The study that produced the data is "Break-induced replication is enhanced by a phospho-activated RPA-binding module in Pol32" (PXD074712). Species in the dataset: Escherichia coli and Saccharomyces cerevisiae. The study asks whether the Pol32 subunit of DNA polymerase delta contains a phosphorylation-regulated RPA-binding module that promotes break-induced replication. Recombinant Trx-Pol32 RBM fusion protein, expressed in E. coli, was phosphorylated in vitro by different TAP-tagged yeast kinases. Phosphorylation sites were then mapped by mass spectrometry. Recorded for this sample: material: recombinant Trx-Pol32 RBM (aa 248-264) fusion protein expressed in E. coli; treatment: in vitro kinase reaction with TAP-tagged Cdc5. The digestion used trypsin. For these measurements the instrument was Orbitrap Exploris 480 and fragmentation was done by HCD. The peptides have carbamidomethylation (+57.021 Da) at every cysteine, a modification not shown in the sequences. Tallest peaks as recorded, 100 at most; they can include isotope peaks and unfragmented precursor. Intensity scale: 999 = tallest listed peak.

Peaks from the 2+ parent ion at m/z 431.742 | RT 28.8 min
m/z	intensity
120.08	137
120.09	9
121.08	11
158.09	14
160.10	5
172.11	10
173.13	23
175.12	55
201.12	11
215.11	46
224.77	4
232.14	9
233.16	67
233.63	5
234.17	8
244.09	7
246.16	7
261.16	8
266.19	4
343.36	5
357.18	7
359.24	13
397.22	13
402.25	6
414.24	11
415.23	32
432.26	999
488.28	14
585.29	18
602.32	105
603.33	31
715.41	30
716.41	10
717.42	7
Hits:
- FILNNNK - 70%
- other - 30%
Measured neutral mass: 861.469 Da
Peak assignments: 120.08 is imm. F, 121.08 is imm. F isotope, 233.16 is a2+, 234.17 is a2+ isotope, 261.16 is b2+, 488.28 is b4+, 585.29 is b5-NH3+, 602.32 is b5+, 603.33 is b5+ isotope, 715.41 is y6+, 716.41 is y6+ isotope, 717.42 is y6+ 2nd isotope